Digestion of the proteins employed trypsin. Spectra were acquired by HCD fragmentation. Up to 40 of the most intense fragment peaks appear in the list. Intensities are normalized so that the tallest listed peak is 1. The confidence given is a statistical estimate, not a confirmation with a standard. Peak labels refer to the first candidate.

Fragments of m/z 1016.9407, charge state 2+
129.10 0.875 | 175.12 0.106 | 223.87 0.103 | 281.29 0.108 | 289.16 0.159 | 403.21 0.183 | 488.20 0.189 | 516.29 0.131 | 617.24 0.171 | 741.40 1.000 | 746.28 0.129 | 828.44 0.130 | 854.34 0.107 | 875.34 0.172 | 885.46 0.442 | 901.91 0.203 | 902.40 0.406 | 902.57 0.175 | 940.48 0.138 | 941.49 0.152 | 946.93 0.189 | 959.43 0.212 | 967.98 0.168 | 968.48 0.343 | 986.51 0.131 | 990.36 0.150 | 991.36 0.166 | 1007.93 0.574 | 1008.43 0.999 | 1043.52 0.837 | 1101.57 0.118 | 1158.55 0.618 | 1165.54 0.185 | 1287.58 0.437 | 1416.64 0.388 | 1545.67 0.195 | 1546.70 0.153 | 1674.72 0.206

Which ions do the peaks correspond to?
y1 175.12; y2 289.16; y3 403.21; y4 516.29; y6 741.40; y7 828.44; y8 885.46; y9 986.51; y10 1043.52; y11 1158.55; y12 1287.58; y13 1416.64; y14 1545.67; y15 1674.72; y16 2+ 901.91; y17 2+ 959.43; b4 488.20; b5 617.24; b6 746.28; b7 875.34; b8 990.36; y9-H2O 968.48; parent-H2O 2+ 1007.93; parent-NH3 2+ 1008.43; b8 isotope 991.36

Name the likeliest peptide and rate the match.
- DDKEEEEDGTGSPQLNNR (confidence 0.99)

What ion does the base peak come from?
The annotation at m/z 741.40 is y6, which stands for the last 6 residues (PQLNNR), charge 1+.

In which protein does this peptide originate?
Beta-arrestin-1 (ARRB1, P49407), residues 401 to 418.

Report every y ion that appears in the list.
y1, y2, y3, y4, y6, y7, y8, y9, y10, y11, y12, y13, y14, y15, y16 and y17.

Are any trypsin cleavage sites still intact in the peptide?
n = 1; after K3.